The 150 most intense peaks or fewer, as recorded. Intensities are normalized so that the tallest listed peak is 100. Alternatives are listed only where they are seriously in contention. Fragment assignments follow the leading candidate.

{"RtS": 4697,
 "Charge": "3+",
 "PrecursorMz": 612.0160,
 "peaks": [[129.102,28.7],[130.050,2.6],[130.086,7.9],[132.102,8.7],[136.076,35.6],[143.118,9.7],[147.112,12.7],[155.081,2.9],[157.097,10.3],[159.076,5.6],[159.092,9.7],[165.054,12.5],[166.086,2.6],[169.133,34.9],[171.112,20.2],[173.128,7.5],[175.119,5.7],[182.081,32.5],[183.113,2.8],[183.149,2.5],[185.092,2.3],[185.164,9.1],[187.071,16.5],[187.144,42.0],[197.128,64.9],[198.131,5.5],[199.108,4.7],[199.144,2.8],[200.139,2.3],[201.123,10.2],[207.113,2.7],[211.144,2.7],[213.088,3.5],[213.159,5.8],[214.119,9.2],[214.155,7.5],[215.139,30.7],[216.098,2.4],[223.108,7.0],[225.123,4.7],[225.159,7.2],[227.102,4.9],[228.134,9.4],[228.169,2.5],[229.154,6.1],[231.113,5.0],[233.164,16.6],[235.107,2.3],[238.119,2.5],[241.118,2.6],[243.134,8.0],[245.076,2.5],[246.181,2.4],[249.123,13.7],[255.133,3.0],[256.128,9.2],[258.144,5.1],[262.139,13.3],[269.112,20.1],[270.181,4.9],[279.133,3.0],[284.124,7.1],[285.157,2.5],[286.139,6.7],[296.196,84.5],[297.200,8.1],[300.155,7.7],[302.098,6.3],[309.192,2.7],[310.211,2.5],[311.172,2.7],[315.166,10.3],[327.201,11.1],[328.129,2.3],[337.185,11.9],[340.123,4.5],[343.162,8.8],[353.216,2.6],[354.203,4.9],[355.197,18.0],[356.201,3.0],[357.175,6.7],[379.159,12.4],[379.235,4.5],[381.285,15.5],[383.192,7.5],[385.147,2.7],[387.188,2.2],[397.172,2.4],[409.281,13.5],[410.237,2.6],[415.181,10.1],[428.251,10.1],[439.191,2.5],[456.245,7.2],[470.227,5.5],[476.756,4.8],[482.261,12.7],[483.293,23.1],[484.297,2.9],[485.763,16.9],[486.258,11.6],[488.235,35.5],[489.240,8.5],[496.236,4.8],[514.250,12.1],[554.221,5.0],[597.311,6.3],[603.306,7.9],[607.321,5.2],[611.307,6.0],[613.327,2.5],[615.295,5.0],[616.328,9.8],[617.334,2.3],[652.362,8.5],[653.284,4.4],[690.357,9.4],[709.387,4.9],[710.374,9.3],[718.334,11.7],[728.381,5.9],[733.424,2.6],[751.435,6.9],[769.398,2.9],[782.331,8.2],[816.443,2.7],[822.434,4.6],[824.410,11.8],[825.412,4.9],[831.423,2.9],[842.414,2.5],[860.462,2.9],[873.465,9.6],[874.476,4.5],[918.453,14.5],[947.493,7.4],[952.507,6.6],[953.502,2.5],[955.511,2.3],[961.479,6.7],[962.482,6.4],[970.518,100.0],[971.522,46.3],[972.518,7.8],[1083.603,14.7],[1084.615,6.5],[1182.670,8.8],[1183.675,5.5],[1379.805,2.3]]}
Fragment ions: 970.52 y9, 296.20 int(PVV), 971.52 y9 13C, 488.24 y4, 129.10 y1-H2O, 483.29 int(PGTVK), 171.11 b2, 355.20 int(KPE), 485.76 y9++, 1083.60 y10, 409.28 int(PVVI), 262.14 y2, 147.11 y1, 337.19 int(KPE-H2O), 327.20 b4, 428.25 a5, 616.33 y5, 143.12 a2, 873.47 y8, 214.12 int(GVG), 256.13 int(PGT), 1182.67 y11, 343.16 int(GVGE), 489.24 y4 13C, 652.36 b7, 297.20 int(PVV) 13C, 130.09 y1-NH3, 972.52 y9 13C2, 300.16 y5-NH3++, 383.19 int(VGEP), 456.25 b5, 284.12 int(GEP), 751.44 b8, 286.14 int(VGE), 952.51 y9-H2O, 1084.62 y10 13C, 1183.68 y11 13C, 470.23 y4-H2O, 258.14 int(GTV), 270.18 b3, 476.76 y9-H2O++, 874.48 y8 13C, 356.20 int(KPE) 13C, 484.30 int(PGTVK) 13C, 816.44 y7, 309.19 b4-H2O, 733.42 b8-H2O, 310.21 int(VIP), 953.50 y9-H2O 13C, 238.12 int(PGT-H2O), 617.33 y5 13C
Interpretation: LGVGEPVVIPGTVKPEDK [secure]
Modified residues: none
Chemical formula: C83H140N20O26
Monoisotopic mass: 1833.0248 Da
Error: +0.8 ppm
Bond coverage: 13 of 17
Species: Danio rerio
Order taken from the database: L1-G2, P6-V7, T12-V13, P15-E16

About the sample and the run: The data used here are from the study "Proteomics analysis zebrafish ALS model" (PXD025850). The sample was sourced from Danio rerio. Sample conditions: material: whole larvae; time: 6 days post fertilization. Digestion: trypsin. The instrument was Q Exactive.